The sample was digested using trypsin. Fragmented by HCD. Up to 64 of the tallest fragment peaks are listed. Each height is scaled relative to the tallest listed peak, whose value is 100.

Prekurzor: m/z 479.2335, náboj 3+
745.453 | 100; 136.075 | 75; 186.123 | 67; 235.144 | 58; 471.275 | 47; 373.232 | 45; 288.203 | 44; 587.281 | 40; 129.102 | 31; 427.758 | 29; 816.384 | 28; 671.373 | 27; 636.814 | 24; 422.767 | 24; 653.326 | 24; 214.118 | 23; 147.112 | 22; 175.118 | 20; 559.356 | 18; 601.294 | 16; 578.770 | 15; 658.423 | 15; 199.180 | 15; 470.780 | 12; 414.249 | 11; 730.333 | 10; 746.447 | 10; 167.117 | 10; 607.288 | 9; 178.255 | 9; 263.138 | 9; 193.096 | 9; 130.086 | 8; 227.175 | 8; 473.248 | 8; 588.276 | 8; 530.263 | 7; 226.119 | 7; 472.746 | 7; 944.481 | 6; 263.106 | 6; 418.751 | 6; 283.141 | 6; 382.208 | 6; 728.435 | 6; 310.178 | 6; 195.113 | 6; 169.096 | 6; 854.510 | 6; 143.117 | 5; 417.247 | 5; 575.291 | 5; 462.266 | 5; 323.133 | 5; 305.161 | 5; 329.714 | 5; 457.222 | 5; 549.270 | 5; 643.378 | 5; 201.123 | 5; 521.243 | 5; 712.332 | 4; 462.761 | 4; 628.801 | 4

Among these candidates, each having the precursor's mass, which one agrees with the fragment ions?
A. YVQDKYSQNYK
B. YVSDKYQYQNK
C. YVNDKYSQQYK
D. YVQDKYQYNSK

The answer is C. b and y ions that find a matching peak: 5 for A, 6 for B, 10 for C and 4 for D.

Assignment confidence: near certain
Fragment annotation:
- y(1)-H2O+, 129.102
- y(1)-NH3+, 130.086
- Imm-Y, 136.075
- y(1)+, 147.112
- a(2)+, 235.144
- b(2)+, 263.138
- y(2)+, 310.178
- y(7)++, 472.746
- y(7)++ isotope, 473.248
- y(8)++, 530.263
- y(4)-NH3+, 549.270
- y(9)-NH3++, 578.770
- y(9)++, 587.281
- y(10)++, 636.814
- y(5)+, 653.326
- y(6)+, 816.384
- y(7)+, 944.481